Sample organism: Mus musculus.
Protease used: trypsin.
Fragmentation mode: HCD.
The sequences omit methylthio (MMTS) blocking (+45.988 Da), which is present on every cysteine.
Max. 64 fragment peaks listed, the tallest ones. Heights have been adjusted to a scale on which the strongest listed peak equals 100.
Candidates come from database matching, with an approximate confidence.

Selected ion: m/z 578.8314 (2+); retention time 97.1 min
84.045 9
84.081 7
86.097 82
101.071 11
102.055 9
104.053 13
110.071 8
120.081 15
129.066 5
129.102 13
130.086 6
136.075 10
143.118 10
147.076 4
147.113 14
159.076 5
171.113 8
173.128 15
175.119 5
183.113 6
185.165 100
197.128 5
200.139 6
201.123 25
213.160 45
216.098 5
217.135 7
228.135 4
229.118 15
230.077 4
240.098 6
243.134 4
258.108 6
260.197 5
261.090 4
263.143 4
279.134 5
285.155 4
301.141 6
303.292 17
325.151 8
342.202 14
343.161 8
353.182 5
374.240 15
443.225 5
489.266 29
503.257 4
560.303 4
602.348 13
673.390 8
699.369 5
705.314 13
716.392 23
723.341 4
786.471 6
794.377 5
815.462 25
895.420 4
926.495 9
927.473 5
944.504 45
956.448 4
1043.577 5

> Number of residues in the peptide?
Peptide length = 10 residues.

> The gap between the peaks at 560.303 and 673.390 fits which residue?
The gap comes to 113.087. The residue that fits is leucine or isoleucine (L/I), residue mass 113.084.

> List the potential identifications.
EQLLIEVGQK (prob. 90%)

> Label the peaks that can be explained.
* 84.05 = imm E-18
* 84.08 = imm K-17
* 86.10 = imm L/I
* 101.07 = imm Q
* 102.06 = a1
* 129.10 = y1-18
* 130.09 = y1-17
* 147.11 = y1
* 240.10 = b2-18
* 258.11 = b2
* 353.18 = b3-18
* 560.30 = y5
* 673.39 = y6
* 786.47 = y7
Another precursor seems to contribute: LDLVGSSQPIK (2+, m/z 578.83): b2 229.12, y2 260.20, b3 342.20, y7 716.39, y8 815.46, y10 1043.58